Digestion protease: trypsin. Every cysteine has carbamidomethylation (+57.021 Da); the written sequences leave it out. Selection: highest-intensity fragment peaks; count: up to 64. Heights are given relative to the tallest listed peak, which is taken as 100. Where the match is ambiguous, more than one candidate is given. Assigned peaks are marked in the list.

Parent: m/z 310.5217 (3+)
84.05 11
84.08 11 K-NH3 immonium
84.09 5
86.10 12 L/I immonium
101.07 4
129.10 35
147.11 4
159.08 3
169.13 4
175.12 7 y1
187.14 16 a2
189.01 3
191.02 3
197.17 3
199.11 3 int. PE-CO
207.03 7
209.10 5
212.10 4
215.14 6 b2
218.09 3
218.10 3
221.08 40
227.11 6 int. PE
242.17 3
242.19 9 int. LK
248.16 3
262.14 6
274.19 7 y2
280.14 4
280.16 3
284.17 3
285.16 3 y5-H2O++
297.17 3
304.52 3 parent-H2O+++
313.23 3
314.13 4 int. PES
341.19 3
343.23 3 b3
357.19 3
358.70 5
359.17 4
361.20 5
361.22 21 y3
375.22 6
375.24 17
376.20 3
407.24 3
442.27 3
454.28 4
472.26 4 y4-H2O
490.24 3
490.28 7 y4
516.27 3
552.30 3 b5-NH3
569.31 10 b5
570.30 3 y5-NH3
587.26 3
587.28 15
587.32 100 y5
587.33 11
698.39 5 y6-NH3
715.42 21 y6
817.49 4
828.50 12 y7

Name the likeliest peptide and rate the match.
TLKPESVR
Chance of being right: 99%

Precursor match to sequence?
Calculated m/z: 310.5187; error: +9.8 ppm.